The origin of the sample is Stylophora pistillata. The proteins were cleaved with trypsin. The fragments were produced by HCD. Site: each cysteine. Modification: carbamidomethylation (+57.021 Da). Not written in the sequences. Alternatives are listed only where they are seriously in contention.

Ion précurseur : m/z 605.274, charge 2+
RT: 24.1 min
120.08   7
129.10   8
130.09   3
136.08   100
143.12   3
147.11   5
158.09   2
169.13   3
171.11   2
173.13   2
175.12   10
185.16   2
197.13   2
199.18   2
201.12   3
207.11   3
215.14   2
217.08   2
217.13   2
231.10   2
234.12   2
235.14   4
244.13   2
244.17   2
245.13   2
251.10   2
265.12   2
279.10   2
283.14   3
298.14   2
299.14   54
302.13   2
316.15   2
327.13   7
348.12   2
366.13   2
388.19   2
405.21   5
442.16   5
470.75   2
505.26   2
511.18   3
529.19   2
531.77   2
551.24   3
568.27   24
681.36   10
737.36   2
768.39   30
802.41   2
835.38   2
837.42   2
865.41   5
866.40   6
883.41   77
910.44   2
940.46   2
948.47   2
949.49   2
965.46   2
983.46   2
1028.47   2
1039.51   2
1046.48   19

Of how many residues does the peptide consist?
It has 9 residues.

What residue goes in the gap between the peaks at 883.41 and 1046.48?
It works out to 163.07, which fits tyrosine (Y) (residue mass 163.06).

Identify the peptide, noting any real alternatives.
1) YYDSIYTER (99%)

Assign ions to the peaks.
[(136.08, "Imm-Y"), (158.09, "y1-NH3"), (173.13, "int SI-CO"), (175.12, "y1"), (201.12, "int SI"), (231.10, "int TE"), (251.10, "int YD-CO"), (265.12, "int YT"), (279.10, "int YD"), (298.14, "int DSI-H2O"), (299.14, "a2"), (316.15, "int DSI"), (327.13, "b2"), (348.12, "int YDS-H2O"), (366.13, "int YDS"), (388.19, "y3-NH3"), (405.21, "y3"), (442.16, "b3"), (511.18, "b4-H2O"), (529.19, "b4"), (551.24, "y4-NH3"), (568.27, "y4"), (681.36, "y5"), (768.39, "y6"), (865.41, "y7-H2O"), (883.41, "y7"), (1028.47, "y8-H2O"), (1046.48, "y8")]

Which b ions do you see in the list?
b2, b3 and b4.

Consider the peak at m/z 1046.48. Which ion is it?
At m/z 1046.48: y8, corresponding to the last 8 residues (YDSIYTER), charge 1+.

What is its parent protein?
Dipeptidyl peptidase 4 (DPP4, A0A2B4S1H3), residues 617 to 625.